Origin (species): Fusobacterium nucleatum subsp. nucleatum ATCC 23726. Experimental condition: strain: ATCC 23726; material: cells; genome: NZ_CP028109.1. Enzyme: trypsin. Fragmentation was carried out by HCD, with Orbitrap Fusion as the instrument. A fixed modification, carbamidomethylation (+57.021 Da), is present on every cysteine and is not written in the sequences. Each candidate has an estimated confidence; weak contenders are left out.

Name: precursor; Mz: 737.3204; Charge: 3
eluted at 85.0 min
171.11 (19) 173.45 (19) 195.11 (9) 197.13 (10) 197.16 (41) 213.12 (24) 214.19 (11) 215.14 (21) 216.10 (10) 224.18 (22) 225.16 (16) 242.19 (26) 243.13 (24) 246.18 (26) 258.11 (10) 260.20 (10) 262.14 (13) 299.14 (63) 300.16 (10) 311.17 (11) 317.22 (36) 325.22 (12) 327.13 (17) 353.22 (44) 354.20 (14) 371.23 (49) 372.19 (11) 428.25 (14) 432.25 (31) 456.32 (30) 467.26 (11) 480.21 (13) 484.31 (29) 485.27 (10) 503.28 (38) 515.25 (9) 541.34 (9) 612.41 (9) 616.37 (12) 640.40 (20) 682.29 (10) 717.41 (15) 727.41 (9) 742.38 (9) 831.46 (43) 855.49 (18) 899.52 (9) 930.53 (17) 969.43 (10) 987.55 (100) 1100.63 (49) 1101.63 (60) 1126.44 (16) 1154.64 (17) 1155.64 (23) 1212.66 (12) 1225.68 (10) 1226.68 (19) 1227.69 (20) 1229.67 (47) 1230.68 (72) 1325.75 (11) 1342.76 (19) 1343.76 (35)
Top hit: YYLACDGIKDDVDAMSMDK
Match confidence: strong
Calculated monoisotopic mass: 2208.9377 Da
Explained intensity: 9%
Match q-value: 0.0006
Source protein: glutamate formimidoyltransferase (ftcD, D5RBK0)
Identified fragments:
262.14  y2 +DK
480.21  y4 +SM
682.29  y6 +AM
1126.44  y10
327.13  b2 +YY
299.14  a2
Probable co-eluting peptide: KLEIGVNTLADAVK [z=2] - b2 242.19, y2 246.18, y3 317.22, b3 371.23, y4 432.25, b4 484.31, y5 503.28, b5 541.34, y6 616.37, b6 640.40, y7 717.41, y8 831.46, b8 855.49, y9 930.53, y10 987.55, y11 1100.63, b11 1154.64, b12 1225.68, y12 1229.67, y13 1342.76